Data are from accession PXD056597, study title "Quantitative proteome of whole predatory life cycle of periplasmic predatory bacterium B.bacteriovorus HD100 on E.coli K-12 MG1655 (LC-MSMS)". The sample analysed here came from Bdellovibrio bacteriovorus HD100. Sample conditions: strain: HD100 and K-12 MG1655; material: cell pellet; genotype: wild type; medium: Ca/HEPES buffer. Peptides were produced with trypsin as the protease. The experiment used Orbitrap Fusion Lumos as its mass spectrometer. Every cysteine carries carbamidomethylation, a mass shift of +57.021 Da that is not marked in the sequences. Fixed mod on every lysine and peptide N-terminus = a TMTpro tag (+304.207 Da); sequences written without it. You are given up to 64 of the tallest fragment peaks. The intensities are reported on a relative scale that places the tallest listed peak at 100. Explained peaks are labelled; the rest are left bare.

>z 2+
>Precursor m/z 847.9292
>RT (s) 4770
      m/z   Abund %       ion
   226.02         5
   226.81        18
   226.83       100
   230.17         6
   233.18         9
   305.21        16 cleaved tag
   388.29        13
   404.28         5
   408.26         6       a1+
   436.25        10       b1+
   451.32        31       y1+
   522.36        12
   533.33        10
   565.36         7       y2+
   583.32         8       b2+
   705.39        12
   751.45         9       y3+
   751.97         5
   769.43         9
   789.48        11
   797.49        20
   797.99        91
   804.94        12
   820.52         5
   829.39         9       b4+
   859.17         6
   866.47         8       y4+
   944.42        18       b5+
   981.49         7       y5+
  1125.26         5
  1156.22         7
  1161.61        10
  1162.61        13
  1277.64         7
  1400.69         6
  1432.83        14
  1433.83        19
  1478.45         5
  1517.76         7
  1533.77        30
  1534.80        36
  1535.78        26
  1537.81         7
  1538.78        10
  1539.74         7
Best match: MFMDDWNK, near certain
PTMs: only the fixed ones
Molecular formula: C64[13C]14H117N13[15N]4O20S2
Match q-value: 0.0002
Protein match: Probable transaldolase (tal, Q6MRM6)
Residues: 204-211
Protein's organism: Bdellovibrio bacteriovorus